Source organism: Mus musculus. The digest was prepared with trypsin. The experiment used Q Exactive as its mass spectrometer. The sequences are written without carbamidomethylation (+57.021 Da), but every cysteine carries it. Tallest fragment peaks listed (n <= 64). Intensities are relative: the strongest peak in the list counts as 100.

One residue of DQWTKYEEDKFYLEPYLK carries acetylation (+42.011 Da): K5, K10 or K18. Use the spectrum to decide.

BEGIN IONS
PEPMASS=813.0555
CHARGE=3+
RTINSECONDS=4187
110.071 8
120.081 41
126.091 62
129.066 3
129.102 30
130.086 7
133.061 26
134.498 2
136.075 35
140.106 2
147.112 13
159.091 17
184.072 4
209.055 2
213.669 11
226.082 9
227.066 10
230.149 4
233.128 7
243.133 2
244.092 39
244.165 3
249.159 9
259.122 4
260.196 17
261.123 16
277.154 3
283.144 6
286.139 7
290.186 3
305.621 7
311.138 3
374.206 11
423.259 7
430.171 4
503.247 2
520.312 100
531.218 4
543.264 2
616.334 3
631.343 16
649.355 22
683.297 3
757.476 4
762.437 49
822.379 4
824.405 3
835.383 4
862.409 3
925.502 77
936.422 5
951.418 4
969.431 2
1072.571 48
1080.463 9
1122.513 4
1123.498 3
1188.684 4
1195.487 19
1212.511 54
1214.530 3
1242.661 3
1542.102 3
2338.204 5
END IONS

A modification at K10 accounts for b6 at 822.379, b7 at 951.418 and b9 at 1195.487, whereas one at K5 does not. K10 fits y4 at 520.312, y6 at 762.437 and y7 at 925.502; the alternative, K18, fails to. The modification is placed on K10, which gives DQWTKYEEDK[Acetyl]FYLEPYLK.

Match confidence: 0.99
Fragment assignments:
imm. F	120.081
imm. K(ac)-17	126.091
y1-18	129.102
y1-17	130.086
imm. Y	136.075
y1	147.112
imm. W	159.091
b2-18	226.082
b2-17	227.066
int(TK)	230.149
int(PY-28)	233.128
int(LE)	243.133
b2	244.092
int(YL-28)	249.159
y2	260.196
int(PY)	261.123
int(YL)	277.154
int(FY-28)	283.144
int(DK[Acetyl])	286.139
int(FY)	311.138
int(PYL)	374.206
y3	423.259
b3	430.171
int(YLEP)	503.247
y4	520.312
b4	531.218
y5-18	631.343
y5	649.355
b10^2	683.297
y6	762.437
b6	822.379
y7	925.502
b7	951.418
y8	1072.571
b8	1080.463
b9	1195.487